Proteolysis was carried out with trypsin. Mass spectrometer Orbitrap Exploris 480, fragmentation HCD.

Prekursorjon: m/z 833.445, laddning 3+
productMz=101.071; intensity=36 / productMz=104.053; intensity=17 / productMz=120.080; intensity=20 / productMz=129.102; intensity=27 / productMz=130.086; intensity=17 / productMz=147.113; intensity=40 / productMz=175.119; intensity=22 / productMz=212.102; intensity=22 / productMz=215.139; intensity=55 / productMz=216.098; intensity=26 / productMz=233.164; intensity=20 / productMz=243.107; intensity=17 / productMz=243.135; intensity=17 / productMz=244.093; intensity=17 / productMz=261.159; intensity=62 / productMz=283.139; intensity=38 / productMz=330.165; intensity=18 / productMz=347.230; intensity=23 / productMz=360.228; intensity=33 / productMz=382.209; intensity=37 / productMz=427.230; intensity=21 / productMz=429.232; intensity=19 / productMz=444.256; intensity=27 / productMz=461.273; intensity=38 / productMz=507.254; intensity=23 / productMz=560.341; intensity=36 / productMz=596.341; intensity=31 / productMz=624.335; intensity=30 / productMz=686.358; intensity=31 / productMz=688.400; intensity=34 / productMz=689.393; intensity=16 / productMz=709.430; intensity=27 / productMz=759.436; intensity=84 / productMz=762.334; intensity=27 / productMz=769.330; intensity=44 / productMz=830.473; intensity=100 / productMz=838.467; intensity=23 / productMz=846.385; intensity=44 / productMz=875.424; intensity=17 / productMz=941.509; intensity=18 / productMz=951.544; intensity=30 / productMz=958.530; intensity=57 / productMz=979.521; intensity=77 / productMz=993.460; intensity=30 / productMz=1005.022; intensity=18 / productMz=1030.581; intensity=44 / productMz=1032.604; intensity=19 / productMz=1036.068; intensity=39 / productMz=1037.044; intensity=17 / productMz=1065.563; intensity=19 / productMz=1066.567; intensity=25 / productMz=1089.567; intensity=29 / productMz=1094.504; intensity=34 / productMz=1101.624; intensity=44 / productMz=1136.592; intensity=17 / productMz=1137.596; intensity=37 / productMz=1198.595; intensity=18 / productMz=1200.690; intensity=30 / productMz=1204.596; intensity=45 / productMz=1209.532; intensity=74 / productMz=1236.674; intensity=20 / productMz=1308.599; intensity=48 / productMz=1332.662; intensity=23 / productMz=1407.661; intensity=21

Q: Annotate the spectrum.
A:
- 147.113: y1
- 347.230: y3
- 461.273: y4
- 560.341: y5
- 688.400: y6
- 759.436: y7
- 830.473: y8
- 958.530: y9
- 1089.567: y10
- 1204.596: y11
- 1332.662: y12
- 243.135: b2
- 624.335: b6
- 838.467: b8
- 951.544: b9
- 129.102: y1-H2O
- 130.086: y1-NH3
- 941.509: y9-NH3
- 507.254: b5-H2O
- 215.139: a2
- 596.341: a6
- 283.139: internal PNA
- 382.209: internal PNAV
- 101.071: immonium Q
- 104.053: immonium M

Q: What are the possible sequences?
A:
- ELPNAVTLLSQQDMQAAQVNSIK (0.90)

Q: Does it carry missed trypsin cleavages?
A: None were missed.

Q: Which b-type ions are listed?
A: b2, b6, b8 and b9.